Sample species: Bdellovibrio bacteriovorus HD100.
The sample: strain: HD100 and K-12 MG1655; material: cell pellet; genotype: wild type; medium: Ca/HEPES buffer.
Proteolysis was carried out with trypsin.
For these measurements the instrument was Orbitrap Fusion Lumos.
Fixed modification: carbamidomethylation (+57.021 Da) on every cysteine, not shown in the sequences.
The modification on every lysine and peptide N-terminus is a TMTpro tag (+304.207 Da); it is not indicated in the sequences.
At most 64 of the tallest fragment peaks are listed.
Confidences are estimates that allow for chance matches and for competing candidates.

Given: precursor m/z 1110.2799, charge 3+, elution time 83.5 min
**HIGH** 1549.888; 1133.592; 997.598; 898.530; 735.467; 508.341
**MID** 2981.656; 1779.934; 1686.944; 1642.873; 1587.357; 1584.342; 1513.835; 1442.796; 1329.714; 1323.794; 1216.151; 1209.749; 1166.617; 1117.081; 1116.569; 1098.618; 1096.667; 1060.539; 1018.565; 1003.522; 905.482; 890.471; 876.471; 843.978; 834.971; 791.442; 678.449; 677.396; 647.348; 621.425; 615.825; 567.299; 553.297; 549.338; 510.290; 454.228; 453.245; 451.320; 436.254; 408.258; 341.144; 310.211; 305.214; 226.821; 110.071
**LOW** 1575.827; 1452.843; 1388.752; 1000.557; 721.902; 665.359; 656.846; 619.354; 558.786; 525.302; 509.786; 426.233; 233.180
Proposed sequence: MIQNNLDPVIAEHPENLVVYGGIGK
Probability correct: 99%
Mass error: +1.0 ppm; Intensity explained: 86%; Backbone bonds with an ion: 23 of 24; Protein match: Urocanate hydratase (hutU, Q6MJM2); Position in protein: 30-54; Measured neutral mass: 3327.818 Da; Order not shown by the fragments: P8-V9
What each peak is:
110.07	Imm-H
305.21	cleaved tag
310.21	PVI internal
341.14	PEN internal
408.26	a1
436.25	b1
451.32	y1
454.23	PENL internal
508.34	y2
510.29	PVIAE internal
549.34	b2
553.30	PENLV internal
621.43	y3
647.35	PVIAEH internal
677.40	b3
678.45	y4
735.47	y5
791.44	b4
834.97	y13-H2O 2+
843.98	y13 2+
890.47	b13 2+
898.53	y6
905.48	b5
997.60	y7
1000.56	y16 2+
1003.52	b15 2+
1018.57	b6
1060.54	b16 2+
1096.67	y8
1098.62	y18 2+
1116.57	b7-NH3
1117.08	b17 2+
1133.59	b7
1166.62	b18 2+
1209.75	y9
1216.15	b19 2+
1323.79	y10
1329.71	b9
1442.80	b10
1452.84	y11
1513.84	b11
1549.89	y12
1642.87	b12
1686.94	y13
1779.93	b13